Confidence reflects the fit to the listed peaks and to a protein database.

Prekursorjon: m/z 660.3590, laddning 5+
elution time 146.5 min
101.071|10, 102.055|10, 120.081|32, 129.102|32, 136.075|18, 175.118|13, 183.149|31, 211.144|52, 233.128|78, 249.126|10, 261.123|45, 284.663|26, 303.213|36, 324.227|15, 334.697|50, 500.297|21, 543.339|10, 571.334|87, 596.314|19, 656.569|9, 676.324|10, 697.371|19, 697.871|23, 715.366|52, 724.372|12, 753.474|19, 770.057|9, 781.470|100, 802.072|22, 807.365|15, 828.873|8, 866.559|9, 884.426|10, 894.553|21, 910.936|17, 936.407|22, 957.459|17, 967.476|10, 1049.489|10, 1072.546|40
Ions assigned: {"E immonium": 102.06, "F immonium": 120.08, "Y immonium": 136.08, "y1": 175.12, "int(PL-28)": 183.15, "int(PL)": 211.14, "int(PY-28)": 233.13, "int(PY)": 261.12, "y2": 303.21, "int(PLI)": 324.23, "b6^2": 334.70, "b4": 500.30, "a5": 543.34, "b5": 571.33, "y5": 676.32, "y18^3": 715.37, "a7": 753.47, "b7": 781.47, "y20^3": 802.07, "y6": 807.37, "a8": 866.56, "b8": 894.55, "y15^2": 910.94, "y7": 936.41, "y16^2": 967.48, "y8": 1049.49, "y18^2": 1072.55}
Putative peptide: RFPVAPLIPYPLITKEDINAIEMEEDKR
Assignment confidence: confident, 99%
Mods: none | Mass error: +3.3 ppm | Protein's organism: Homo sapiens | Neutral mass: 3296.759 Da

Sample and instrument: The sample under study is from Homo sapiens. Cleaved with trypsin. Acquired with HCD fragmentation.